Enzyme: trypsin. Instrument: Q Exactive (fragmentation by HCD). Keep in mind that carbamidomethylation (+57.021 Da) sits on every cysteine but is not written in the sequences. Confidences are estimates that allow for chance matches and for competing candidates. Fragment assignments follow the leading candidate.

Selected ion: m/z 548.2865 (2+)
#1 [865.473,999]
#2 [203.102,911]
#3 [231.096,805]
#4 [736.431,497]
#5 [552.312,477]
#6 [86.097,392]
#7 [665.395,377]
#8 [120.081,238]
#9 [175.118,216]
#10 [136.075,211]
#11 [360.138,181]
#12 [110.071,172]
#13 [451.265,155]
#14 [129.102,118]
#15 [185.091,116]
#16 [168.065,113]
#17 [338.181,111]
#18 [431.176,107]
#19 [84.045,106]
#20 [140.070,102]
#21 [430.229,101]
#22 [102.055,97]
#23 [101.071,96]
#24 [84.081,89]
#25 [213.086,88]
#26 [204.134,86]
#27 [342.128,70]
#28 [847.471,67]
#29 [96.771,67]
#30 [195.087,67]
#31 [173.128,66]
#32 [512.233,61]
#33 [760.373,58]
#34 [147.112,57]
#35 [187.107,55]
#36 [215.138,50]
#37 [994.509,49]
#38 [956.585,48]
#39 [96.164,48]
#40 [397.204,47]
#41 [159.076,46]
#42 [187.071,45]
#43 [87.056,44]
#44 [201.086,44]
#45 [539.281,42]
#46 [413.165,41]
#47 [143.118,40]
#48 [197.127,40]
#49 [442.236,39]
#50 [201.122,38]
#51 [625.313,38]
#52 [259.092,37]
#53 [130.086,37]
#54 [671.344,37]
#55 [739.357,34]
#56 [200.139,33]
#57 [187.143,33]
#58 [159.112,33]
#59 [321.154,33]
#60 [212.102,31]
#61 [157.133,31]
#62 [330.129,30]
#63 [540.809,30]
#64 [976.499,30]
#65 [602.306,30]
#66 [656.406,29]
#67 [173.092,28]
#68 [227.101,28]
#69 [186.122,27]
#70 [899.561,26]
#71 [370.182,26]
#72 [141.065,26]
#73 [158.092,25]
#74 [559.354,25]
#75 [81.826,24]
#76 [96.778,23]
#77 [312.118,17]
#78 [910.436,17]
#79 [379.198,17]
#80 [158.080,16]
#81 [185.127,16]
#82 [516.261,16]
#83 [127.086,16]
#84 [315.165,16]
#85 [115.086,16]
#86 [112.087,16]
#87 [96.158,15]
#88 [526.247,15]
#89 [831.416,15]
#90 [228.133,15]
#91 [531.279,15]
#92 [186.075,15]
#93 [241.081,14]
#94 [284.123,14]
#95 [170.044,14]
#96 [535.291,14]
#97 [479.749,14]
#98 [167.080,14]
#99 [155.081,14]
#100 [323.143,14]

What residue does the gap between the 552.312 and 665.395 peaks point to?
Spacing 113.083 -> leucine or isoleucine (L/I), residue mass 113.084.

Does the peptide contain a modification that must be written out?
No, none.

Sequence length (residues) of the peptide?
Number of residues: 9.

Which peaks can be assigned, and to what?
immonium E-18 = 84.05 | immonium L/I = 86.10 | immonium E = 102.06 | immonium R-17 = 112.09 | immonium Y = 136.08 | internal AL-28 = 157.13 | y1-17 = 158.09 | internal EA-28 = 173.09 | y1 = 175.12 | internal AL = 185.13 | internal LT-28 = 187.14 | internal LT-18 = 197.13 | internal EA = 201.09 | a2 = 203.10 | b2-18 = 213.09 | internal LT = 215.14 | b2 = 231.10 | internal EE-18 = 241.08 | internal EE = 259.09 | internal EEA-18 = 312.12 | y2-17 = 321.15 | internal EEA = 330.13 | y2 = 338.18 | b3-18 = 342.13 | b3 = 360.14 | b4-18 = 413.17 | b4 = 431.18 | y3 = 451.27 | b5-18 = 526.25 | parent-18^2+ = 539.28 | y4 = 552.31 | y5 = 665.40 | y6 = 736.43 | y7 = 865.47 | y8-18 = 976.50 | y8 = 994.51

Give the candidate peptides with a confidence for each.
TEEALTLYR
Reliability: 0.99

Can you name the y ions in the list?
y1, y2, y3, y4, y5, y6, y7 and y8.

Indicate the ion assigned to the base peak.
The annotation at m/z 865.473 is y7, which stands for the last 7 residues (EALTLYR), charge 1+.